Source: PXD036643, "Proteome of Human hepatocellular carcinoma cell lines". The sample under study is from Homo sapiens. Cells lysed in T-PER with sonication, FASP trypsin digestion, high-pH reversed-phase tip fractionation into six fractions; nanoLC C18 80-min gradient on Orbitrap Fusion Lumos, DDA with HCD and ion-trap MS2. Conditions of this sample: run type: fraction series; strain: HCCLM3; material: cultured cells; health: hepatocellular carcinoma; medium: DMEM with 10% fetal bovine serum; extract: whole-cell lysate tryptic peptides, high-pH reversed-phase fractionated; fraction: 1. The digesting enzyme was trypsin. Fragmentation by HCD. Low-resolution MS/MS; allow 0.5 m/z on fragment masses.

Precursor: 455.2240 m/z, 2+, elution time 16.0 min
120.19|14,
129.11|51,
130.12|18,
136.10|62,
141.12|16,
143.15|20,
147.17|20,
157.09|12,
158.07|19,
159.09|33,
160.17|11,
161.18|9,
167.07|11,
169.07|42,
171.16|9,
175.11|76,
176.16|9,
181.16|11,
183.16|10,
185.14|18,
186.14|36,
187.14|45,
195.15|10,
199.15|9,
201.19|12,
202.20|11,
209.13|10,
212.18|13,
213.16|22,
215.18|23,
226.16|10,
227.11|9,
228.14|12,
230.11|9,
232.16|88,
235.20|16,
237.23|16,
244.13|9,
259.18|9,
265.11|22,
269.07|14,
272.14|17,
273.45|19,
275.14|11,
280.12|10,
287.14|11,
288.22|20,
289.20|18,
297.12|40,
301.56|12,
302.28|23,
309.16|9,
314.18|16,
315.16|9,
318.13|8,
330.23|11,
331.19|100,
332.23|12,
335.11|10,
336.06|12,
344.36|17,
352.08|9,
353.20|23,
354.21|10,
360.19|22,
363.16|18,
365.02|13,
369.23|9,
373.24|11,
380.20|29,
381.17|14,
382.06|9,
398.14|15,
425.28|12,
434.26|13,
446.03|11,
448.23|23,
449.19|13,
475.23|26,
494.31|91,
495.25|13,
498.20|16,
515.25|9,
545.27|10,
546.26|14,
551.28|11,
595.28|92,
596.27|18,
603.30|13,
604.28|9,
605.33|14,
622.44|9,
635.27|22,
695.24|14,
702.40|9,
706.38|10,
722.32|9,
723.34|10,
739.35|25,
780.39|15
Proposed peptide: EGQTYVGR
How sure: near certain, 99%
Mods: none | Monoisotopic mass: 908.4352 Da | Backbone bonds with an ion: 7 of 7 | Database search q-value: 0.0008 | Protein: Kinesin-like protein KIF16B (KIF16B, Q96L93) | Location: 475-482 | Species: Homo sapiens | Measured neutral mass: 908.433 Da
Fragment annotation: Y immonium (136.10), y1-H2O+ (157.09), a2+ (159.09), b2-H2O+ (169.07), y1+ (175.11), b2+ (187.14), y2+ (232.16), a3+ (287.14), b3-H2O+ (297.12), y3-NH3+ (314.18), b3+ (315.16), y3+ (331.19), b4-H2O+ (398.14), y4+ (494.31), y4+ 13C (495.25), y5+ (595.28), y5+ 13C (596.27), y6+ (723.34), y7+ (780.39)